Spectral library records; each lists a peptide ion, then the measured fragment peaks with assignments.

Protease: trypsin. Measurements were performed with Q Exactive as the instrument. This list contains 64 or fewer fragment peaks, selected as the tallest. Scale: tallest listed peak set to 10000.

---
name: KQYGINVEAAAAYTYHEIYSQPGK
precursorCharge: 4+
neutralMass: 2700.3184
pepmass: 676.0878
MZ: [301.187,704.374,938.515,803.444,1058.525,809.454,1485.700,1556.739,1076.613,1627.783,1221.594,590.331,1051.600,932.486,1322.651,921.475,300.156,1698.810,906.508,1769.862,1003.521,1180.642,609.337,687.348,792.429,204.135,937.511,679.342,835.469,477.247,1323.633,1898.878,214.119,722.422,807.368,516.279,186.124,276.134,1091.521,878.408,836.356,333.156,978.438,1041.480,786.420,758.346,907.399,508.290,412.219,694.286,765.319,1251.679,283.176,285.156,201.088,1565.265,1256.566,343.163,748.437,460.221,226.119,199.433,669.340,448.222]
h: [10000,8760,5498,5420,5093,5073,4590,4333,4114,4031,3330,3237,2930,2830,2725,2698,2595,2571,2502,2485,2166,2026,2020,1974,1931,1874,1855,1783,1742,1666,1592,1415,1254,1205,1193,1184,1136,1111,1097,1084,1069,1057,1051,1006,971,929,924,862,821,803,798,771,723,721,704,687,682,646,646,643,627,624,617,604]
assignment: ["y(3)","b(6)",null,"b(7)","y(9)",null,"y(12)","y(13)",null,"y(14)","y(10)","b(5)",null,"b(8)","y(11)","y(8)","internal VEA","y(15)",null,"y(16)","b(9)",null,null,"b(6)-17","y(7)","y(2)",null,"y(6)",null,"b(4)",null,"y(17)","internal NV",null,null,"y(5)","y(2)-18",null,null,null,null,null,null,null,"b(7)-17",null,null,null,"y(4)-17",null,null,null,"y(3)-18","internal GIN","internal EA",null,null,"internal NVE",null,"b(4)-17","internal QP",null,null,"internal YGIN"]
Confidence: 0.99

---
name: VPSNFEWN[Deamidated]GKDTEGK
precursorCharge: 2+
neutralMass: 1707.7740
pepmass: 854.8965
MZ: [849.395,1609.714,734.370,1035.473,1708.792,1164.518,434.226,549.255,1311.585,575.247,299.136,169.134,204.135,1146.507,197.129,396.196,1584.960,831.386,446.205,832.375,1494.639,281.125,1585.211,129.103,517.279,558.222,674.315,396.328,876.362,547.250,315.168,1102.836,609.354,396.304,681.693,416.214,396.271,716.358,262.120,545.276,283.142,608.791,396.237,147.113,357.340,269.003,353.184,301.151,157.097,258.132,279.691,181.396,130.087,152.057,161.543,127.221]
h: [10000,9746,7271,6997,3743,3315,2460,1694,1658,1626,1583,1539,1488,1475,1090,1066,1051,1003,966,965,859,844,797,745,728,726,698,690,648,592,591,555,551,537,526,515,500,491,486,448,448,413,411,356,354,345,329,305,289,286,286,272,265,250,238,227]
assignment: ["y(8)","y(14)","y(7)","y(9)","prec","y(10)","y(4)","y(5)","y(11)","internal PSNFE","internal PSN","a(2)","y(2)","y(10)-18","b(2)",null,null,"y(8)-18","internal PSNF","y(8)-17","y(13)-18","internal PSN-18",null,"y(1)-18","a(5)",null,"b(6)",null,null,null,"y(3)-18",null,null,null,null,"y(4)-18",null,"y(7)-18","internal NF","b(5)",null,null,null,"y(1)",null,null,null,"internal N[Deamidated]GK",null,null,null,null,"y(1)-17",null,null,null]
Confidence: 0.99

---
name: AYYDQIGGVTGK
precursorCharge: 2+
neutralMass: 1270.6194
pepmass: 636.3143
MZ: [136.076,207.112,518.292,305.181,631.373,204.134,235.107,129.102,874.453,101.070,147.112,407.155,197.128,130.086,902.492,1037.521,244.093,214.154,675.371,186.123,742.409,299.138,279.098,196.144,299.207,999.505,175.119,562.293,759.428,251.102,404.251,287.170,201.123,120.081,119.049,315.164,233.091,461.274,634.280,353.182,214.119,225.122,254.149,110.071,457.210,224.139,258.144,434.233,102.055,296.123,245.124,173.092]
h: [10000,4458,2715,1998,1261,1223,1151,1114,1024,903,595,588,581,536,526,521,520,515,504,455,450,386,379,224,205,204,204,202,201,195,192,179,177,175,174,174,173,172,168,165,163,157,156,135,135,132,124,121,113,111,109,104]
assignment: ["imm. Y","a(2)","y(6)","y(3)","y(7)","y(2)","b(2)","y(1)-18","y(9)","imm. Q","y(1)","internal YDQ",null,"y(1)-17",null,"y(10)","internal DQ",null,null,"y(2)-18","y(8)-17",null,"internal YD",null,null,null,null,null,"y(8)","internal YD-28","y(4)","y(3)-18","internal VT",null,null,"internal GGVT",null,"y(5)",null,null,"internal GGV",null,null,null,null,null,"internal GVT",null,null,null,null,null]
Confidence: 0.99